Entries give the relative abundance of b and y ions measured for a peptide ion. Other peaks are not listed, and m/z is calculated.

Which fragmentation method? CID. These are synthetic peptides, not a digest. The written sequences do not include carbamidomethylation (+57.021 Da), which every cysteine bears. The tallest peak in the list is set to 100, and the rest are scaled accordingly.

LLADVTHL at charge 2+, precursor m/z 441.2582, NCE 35
227.175 36 b2
269.161 2 y2
298.213 5 b3
328.174 1 y6²⁺
370.208 4 y3
375.711 3 b7²⁺
384.716 3 y7²⁺
413.239 4 b4
469.277 4 y4
512.308 3 b5
584.304 11 y5
655.341 100 y6
750.414 2 b7
768.425 4 y7

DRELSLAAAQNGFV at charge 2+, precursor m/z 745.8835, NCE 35
265.155 4 y2
272.135 1 b2
322.176 2 y3
401.178 4 b3
436.219 7 y4
464.248 1 b9²⁺
514.262 24 b4
528.278 3 b10²⁺
564.278 26 y5
585.299 8 b11²⁺
601.294 15 b5
613.810 15 b12²⁺
635.315 48 y6
687.344 100 b13²⁺
688.370 9 y13²⁺
706.352 42 y7
714.378 51 b6
777.389 26 y8
785.415 65 b7
856.452 89 b8
890.473 9 y9
927.489 60 b9
977.505 14 y10
1055.548 41 b10
1090.589 2 y11
1169.591 12 b11
1219.632 3 y12
1226.612 10 b12

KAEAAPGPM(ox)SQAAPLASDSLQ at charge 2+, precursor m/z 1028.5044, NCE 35
400.219 6 b4
462.219 1 y4
471.256 36 b5
549.251 7 y5
568.309 2 b6
620.289 8 y6
625.330 4 b7
754.382 2 b16²⁺
797.898 2 b17²⁺
830.425 87 y8
855.412 8 b18²⁺
869.419 6 b9
898.928 9 b19²⁺
901.463 25 y9
955.470 28 b20²⁺
956.451 7 b10
972.500 11 y10
1084.509 14 b11
1100.558 3 y11
1155.546 31 b12
1187.590 3 y12
1226.583 100 b13
1323.636 1 b14
1431.678 6 y14
1436.720 18 b15
1488.700 3 y15
1507.757 22 b16
1585.753 74 y16
1594.789 4 b17
1656.790 9 y17
1709.816 4 b18
1727.827 3 y18
1796.848 2 b19

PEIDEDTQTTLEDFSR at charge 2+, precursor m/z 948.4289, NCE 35
340.187 16 b3
409.219 41 y3
455.214 37 b4
524.246 49 y4
548.767 4 y9²⁺
584.256 21 b5
599.291 3 y10²⁺
653.289 79 y5
656.804 3 y11²⁺
699.283 68 b6
721.326 4 y12²⁺
766.373 65 y6
778.839 6 y13²⁺
800.331 15 b7
835.381 19 y14²⁺
867.421 78 y7
899.903 10 y15²⁺
928.389 49 b8
968.468 100 y8
1029.437 18 b9
1096.527 40 y9
1130.485 7 b10
1197.575 97 y10
1243.569 12 b11
1312.602 65 y11
1372.611 18 b12
1441.644 44 y12
1487.638 21 b13
1556.671 41 y13
1634.707 4 b14
1669.755 26 y14
1721.739 3 b15

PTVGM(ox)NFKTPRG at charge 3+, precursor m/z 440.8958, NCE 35
199.108 9 b2
279.672 5 y5²⁺
298.176 1 b3
329.193 5 y3
353.206 2 y6²⁺
355.198 1 b4
410.227 2 y7²⁺
430.241 11 y4
483.745 2 y8²⁺
512.256 29 y9²⁺
558.336 7 y5
561.790 100 y10²⁺
612.314 59 y11²⁺
616.276 3 b6
763.344 2 b7

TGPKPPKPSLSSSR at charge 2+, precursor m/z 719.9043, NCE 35
384.224 4 b4
481.277 2 b5
528.296 30 y10²⁺
640.870 9 y12²⁺
669.380 5 y13²⁺
706.425 3 b7
733.384 13 y7
861.479 2 y8
958.532 12 y9
1055.584 100 y10
1183.679 1 y11